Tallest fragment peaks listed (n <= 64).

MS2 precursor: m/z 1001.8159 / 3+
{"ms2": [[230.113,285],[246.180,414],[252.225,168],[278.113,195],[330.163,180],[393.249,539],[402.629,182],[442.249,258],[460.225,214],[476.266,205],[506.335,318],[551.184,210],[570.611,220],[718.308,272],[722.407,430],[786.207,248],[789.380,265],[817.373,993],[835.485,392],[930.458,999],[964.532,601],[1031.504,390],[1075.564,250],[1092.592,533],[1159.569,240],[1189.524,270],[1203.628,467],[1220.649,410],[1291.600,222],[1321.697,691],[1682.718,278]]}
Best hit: KAEMEEVITQMDNYTQQELTDLFVK 99%
Modified residues: none
Molecular formula: C130H207N31O46S2
Theoretical neutral mass: 3002.4253 Da
Matched intensity: 80%
Backbone bonds with an ion: 15 of 24
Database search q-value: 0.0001
Observed mass: 3002.426 Da
Order not shown by the fragments: K1-M4, M11-Y14, T20-D21, V24-K25
Matched peaks: 246.180 y2, 393.249 y3, 506.335 y4, 722.407 y6, 835.485 y7, 964.532 y8, 1092.592 y9, 1220.649 y10, 1321.697 y11, 460.225 b4, 718.308 b6, 817.373 b7, 930.458 b8, 1031.504 b9, 1159.569 b10, 1075.564 y9-NH3, 1203.628 y10-NH3, 789.380 a7, 230.113 TQ internal, 278.113 NY internal, 330.163 LTD internal

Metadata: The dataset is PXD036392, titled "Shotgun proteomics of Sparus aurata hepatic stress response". Species: Sparus aurata. The digesting enzyme was trypsin. MS used: Q Exactive.